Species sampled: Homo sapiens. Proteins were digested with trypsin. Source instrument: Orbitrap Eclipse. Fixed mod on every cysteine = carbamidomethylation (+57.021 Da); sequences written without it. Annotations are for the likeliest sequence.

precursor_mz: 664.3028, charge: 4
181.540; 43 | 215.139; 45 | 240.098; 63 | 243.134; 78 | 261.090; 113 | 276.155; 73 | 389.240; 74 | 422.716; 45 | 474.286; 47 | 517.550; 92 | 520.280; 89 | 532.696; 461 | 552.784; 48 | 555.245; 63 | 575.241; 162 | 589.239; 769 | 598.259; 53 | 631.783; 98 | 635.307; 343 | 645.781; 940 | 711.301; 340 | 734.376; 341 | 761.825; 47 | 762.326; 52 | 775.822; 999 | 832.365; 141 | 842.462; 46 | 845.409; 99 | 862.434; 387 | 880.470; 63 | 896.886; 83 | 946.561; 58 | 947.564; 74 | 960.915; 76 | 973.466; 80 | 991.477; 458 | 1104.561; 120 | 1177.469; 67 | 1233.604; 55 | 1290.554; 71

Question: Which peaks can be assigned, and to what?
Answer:
215.139 int EI-CO
243.134 int EI
261.090 int ME
276.155 y2
389.240 y3
422.716 y7-H2O²⁺
517.550 b13³⁺
520.280 y4
532.696 b9²⁺
552.784 y9²⁺
555.245 b14³⁺
598.259 b15³⁺
635.307 y5
645.781 b11²⁺
711.301 b12²⁺
734.376 y6
775.822 b13²⁺
832.365 b14²⁺
845.409 y7-NH3
862.434 y7
896.886 b15²⁺
960.915 b16²⁺
973.466 y8-H2O
991.477 y8
1104.561 y9
1177.469 b10
1233.604 y10
1290.554 b11

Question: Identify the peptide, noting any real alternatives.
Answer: HNAEHEACDLLMEIEQVDMLEK (99%)

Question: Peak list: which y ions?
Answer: y2, y3, y4, y5, y6, y7, y8, y9 and y10.

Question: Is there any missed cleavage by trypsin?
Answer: Zero missed sites.

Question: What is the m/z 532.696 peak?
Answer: Peak m/z 532.696 -> b9²⁺: the first 9 residues (HNAEHEACD), charge 2+.

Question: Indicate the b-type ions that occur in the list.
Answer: b9, b10, b11, b12, b13, b14, b15 and b16.